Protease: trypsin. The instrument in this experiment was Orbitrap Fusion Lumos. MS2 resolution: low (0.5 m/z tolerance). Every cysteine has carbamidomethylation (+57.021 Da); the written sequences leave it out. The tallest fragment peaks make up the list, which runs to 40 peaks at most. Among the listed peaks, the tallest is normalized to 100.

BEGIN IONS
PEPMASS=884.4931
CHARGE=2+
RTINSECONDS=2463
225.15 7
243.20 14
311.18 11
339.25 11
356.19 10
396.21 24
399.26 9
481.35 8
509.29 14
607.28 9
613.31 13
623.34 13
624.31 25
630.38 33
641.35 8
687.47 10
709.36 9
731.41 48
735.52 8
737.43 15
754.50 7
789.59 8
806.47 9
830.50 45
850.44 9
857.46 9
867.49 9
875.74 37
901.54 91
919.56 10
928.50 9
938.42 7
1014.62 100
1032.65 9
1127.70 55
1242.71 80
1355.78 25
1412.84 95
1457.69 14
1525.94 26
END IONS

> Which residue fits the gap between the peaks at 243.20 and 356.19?
The match is leucine or isoleucine (L/I): gap 112.99, residue mass 113.08.

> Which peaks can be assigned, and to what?
- 225.15: b2-H2O
- 243.20: b2
- 339.25: b3-NH3
- 356.19: b3
- 396.21: b4-NH3
- 509.29: b5-NH3
- 613.31: y5-NH3 or a6
- 623.34: b6-H2O
- 624.31: b6-NH3
- 630.38: y5
- 641.35: b6
- 731.41: y6
- 737.43: b7-NH3
- 754.50: b7
- 830.50: y7
- 850.44: b8-NH3
- 867.49: b8
- 875.74: prec-H2O^2
- 901.54: y8
- 938.42: b9
- 1014.62: y9
- 1127.70: y10
- 1242.71: y11
- 1355.78: y12
- 1412.84: y13
- 1525.94: y14

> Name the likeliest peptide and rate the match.
1. QNIGLDILAVTPNMIR - secure

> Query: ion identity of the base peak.
The peak at m/z 1014.62 is assigned to y9, which represents the last 9 residues (LAVTPNMIR), charge 1+.

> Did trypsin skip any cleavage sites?
No missed cleavages.

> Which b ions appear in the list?
b2, b3, b6, b7, b8 and b9.